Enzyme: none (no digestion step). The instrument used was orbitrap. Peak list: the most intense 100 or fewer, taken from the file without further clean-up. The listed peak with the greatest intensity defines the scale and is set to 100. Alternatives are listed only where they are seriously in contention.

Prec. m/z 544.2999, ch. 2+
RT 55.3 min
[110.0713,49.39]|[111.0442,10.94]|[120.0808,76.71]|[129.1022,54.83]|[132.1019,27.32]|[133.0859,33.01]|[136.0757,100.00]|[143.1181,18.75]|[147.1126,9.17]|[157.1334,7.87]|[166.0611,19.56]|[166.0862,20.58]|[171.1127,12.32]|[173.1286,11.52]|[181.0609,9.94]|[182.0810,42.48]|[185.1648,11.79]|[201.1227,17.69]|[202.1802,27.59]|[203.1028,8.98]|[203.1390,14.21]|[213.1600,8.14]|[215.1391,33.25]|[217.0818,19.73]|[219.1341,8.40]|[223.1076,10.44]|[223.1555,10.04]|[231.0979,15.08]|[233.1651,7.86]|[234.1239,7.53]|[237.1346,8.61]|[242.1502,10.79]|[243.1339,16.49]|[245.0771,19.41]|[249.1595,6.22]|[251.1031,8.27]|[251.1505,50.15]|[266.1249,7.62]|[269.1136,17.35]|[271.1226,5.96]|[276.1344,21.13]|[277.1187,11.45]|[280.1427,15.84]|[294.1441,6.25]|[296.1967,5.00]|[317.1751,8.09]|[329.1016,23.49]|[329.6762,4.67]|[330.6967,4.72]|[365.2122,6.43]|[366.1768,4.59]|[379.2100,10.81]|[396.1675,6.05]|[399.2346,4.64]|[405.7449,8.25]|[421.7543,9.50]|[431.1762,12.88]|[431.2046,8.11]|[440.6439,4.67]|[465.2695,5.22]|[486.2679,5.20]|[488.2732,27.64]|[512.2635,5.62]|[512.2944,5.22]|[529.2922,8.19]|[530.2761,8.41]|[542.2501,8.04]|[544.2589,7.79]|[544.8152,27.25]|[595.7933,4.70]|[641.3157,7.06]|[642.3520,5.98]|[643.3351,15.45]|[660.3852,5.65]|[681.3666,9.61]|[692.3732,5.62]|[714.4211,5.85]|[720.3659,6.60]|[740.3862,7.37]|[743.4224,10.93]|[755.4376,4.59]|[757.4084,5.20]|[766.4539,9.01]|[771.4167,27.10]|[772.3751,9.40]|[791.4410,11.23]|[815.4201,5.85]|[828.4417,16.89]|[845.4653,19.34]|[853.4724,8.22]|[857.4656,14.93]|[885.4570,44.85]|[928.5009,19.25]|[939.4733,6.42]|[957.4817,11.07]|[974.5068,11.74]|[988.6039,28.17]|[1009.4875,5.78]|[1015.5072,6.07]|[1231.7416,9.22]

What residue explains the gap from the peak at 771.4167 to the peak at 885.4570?
The two peaks differ by 114.0403; this matches asparagine (N), residue mass 114.0429.

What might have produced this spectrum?
LEMRLQNAL (99%)

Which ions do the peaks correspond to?
885.4570	b7
215.1391	a2
132.1019	y1
771.4167	b6
845.4653	y7
828.4417	y7-NH3
243.1339	b2
857.4656	a7
203.1390	y2
974.5068	y8
957.4817	y8-NH3
743.4224	a6
530.2761	b4
939.4733	b8-NH3
714.4211	y6
512.2635	b4-H2O

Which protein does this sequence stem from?
Nuclear mitotic apparatus protein 1 (NUMA1, Q14980), residues 1030 to 1038.

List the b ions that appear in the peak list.
b2, b4, b6 and b7.

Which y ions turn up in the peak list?
y1, y2, y6, y7 and y8.

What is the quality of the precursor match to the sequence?
The deviation from the calculated m/z of 544.3001 is -0.3 ppm.